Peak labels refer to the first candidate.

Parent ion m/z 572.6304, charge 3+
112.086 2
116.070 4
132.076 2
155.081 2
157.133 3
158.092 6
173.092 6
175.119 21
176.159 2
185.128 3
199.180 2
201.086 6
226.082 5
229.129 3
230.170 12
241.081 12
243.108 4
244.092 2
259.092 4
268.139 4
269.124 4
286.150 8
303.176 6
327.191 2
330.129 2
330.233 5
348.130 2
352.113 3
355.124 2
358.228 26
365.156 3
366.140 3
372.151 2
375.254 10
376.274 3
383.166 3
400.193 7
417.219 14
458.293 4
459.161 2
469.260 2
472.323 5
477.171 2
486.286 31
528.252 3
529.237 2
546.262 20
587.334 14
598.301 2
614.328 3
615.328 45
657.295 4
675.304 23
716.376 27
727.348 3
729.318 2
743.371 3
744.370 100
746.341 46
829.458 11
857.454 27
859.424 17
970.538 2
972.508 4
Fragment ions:
175.119	y1
303.176	y2
417.219	y3
546.262	y4
675.304	y5
746.341	y6
859.424	y7
972.508	y8
358.228	b1
486.286	b2
615.328	b3
744.370	b4
857.454	b5
970.538	b6
158.092	y1-17
286.150	y2-17
400.193	y3-17
528.252	y4-18
529.237	y4-17
657.295	y5-18
729.318	y6-17
365.156	y6-17^2
469.260	b2-17
598.301	b3-17
727.348	b4-17
330.233	a1
458.293	a2
587.334	a3
716.376	a4
829.458	a5
157.133	internal LA-28
173.092	internal AE-28
185.128	internal LA
201.086	internal AE
226.082	internal EN-18
241.081	internal EE-18
243.108	internal NQ
244.092	internal EN
259.092	internal EE
330.129	internal AEE
372.151	internal ENQ
112.086	imm(R-17)
230.170	intact tag
Ranking:
  [+229.1629]-QQEELLAEENQR (0.99)
Modifications: a TMT 6/10/11-plex tag on the N-terminus
Theoretical neutral mass: 1714.8689 Da
Precursor error: +0.3 ppm
Source protein: Plectin (PLEC, Q15149)
Protein positions: 2719-2730
Protein's organism: Homo sapiens
Order not shown by the fragments: none

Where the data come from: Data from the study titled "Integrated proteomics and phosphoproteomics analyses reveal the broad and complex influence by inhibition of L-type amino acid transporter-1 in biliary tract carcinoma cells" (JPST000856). Sample organism: Homo sapiens. Sample conditions: strain: KKU-213; material: biliary tract cancer cells; extract: whole proteome. The digesting enzyme was trypsin. Note that the instrument was Q Exactive.